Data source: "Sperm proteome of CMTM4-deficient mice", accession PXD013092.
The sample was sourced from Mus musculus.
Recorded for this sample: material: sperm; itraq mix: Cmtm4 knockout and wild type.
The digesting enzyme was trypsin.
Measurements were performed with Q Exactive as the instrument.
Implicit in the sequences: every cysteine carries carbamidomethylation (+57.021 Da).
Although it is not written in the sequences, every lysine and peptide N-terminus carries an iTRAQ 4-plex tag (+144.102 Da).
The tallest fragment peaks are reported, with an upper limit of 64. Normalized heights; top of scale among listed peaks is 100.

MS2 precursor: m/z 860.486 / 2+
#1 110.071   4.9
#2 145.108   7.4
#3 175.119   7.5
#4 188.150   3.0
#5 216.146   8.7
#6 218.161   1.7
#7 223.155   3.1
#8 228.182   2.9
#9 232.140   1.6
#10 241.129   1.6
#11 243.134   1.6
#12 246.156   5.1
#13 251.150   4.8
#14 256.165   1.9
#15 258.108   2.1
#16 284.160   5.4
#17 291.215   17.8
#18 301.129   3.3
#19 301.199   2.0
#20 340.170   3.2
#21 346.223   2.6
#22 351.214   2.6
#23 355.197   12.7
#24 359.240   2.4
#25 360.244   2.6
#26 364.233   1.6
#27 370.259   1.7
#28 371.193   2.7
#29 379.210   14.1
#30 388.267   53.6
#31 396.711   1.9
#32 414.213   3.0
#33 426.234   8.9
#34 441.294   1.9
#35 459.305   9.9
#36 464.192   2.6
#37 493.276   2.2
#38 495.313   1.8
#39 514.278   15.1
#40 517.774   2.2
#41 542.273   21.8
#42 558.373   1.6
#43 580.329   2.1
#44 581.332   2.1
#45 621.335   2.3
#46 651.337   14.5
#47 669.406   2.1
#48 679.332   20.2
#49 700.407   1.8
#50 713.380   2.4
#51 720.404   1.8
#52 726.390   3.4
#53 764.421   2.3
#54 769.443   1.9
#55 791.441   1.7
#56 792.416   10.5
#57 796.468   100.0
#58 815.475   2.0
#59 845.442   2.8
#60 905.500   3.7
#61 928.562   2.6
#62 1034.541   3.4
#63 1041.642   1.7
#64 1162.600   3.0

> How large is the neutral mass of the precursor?
Take the m/z, subtract 1.00728, multiply what remains by 2, and you get 1718.957 Da.

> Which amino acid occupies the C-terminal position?
Lysine (K)

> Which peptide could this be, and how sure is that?
AYYHLLEQVAPK (prob. 99%)

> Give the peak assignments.
388.267 -> y2, 542.273 -> b3, 679.332 -> b4, 291.215 -> y1, 514.278 -> a3, 651.337 -> a4, 379.210 -> b2, 792.416 -> b5, 459.305 -> y3, 216.146 -> b1, 145.108 -> whole tag, 110.071 -> imm H, 251.150 -> internal-HL, 905.500 -> b6, 1034.541 -> b7, 301.129 -> internal-YH, 223.155 -> internal-HL-CO, 188.150 -> a1, 414.213 -> internal-YHL, 1162.600 -> b8, 371.193 -> internal-LEQ, 928.562 -> y7, 464.192 -> internal-YYH, 351.214 -> a2, 764.421 -> a5, 493.276 -> internal-HLLE, 517.774 -> b7^2, 258.108 -> internal-EQ, 669.406 -> y5-NH3, 815.475 -> y6, 441.294 -> y3-H2O, 370.259 -> y2-H2O, 1041.642 -> y8, 243.134 -> internal-LE, 558.373 -> y4, 364.233 -> internal-HLL

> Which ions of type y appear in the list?
y1, y2, y3, y4, y6, y7 and y8.

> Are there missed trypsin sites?
No missed sites.

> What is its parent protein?
Plastin-2 (Lcp1, Q61233), residues 298 to 309.